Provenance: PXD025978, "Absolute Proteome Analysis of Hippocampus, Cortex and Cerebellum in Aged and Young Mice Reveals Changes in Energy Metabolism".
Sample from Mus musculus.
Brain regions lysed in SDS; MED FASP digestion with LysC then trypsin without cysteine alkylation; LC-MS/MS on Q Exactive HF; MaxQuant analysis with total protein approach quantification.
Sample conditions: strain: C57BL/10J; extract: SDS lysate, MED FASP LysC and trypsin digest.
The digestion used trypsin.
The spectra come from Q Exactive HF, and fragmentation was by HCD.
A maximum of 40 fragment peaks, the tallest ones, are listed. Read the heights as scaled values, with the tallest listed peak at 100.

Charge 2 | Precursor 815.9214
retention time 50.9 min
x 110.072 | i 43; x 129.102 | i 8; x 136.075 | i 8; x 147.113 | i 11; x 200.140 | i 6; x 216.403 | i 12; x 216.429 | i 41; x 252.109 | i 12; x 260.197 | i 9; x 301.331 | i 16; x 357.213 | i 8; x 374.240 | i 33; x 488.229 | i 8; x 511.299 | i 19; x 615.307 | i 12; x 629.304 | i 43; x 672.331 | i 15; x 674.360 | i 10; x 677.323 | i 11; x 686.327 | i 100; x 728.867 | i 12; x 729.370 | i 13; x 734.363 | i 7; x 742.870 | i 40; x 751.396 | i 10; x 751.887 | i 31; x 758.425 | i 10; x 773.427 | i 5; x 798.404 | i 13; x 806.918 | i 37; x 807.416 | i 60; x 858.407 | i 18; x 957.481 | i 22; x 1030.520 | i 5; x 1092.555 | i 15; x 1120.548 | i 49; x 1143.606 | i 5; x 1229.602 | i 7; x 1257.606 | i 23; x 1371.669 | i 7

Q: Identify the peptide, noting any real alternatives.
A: EAMRIGAEVYHNLK (99%)

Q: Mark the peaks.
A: 147.113 y1 | 260.197 y2 | 374.240 y3 | 511.299 y4 | 674.360 y5 | 773.427 y6 | 1030.520 y9 | 1143.606 y10 | 751.396 y13++ | 488.229 b4 | 729.370 b7 | 858.407 b8 | 957.481 b9 | 1120.548 b10 | 1257.606 b11 | 629.304 b11++ | 686.327 b12++ | 742.870 b13++ | 129.102 y1-H2O | 357.213 y3-NH3 | 677.323 b12-H2O++ | 734.363 b13-NH3++ | 1092.555 a10 | 1229.602 a11 | 806.918 precursor-H2O++ | 807.416 precursor-NH3++ | 252.109 int(HN) | 110.072 immonium H | 136.075 immonium Y

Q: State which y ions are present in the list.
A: y1, y2, y3, y4, y5, y6, y9, y10 and y13.

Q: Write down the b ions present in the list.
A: b4, b7, b8, b9, b10, b11, b12 and b13.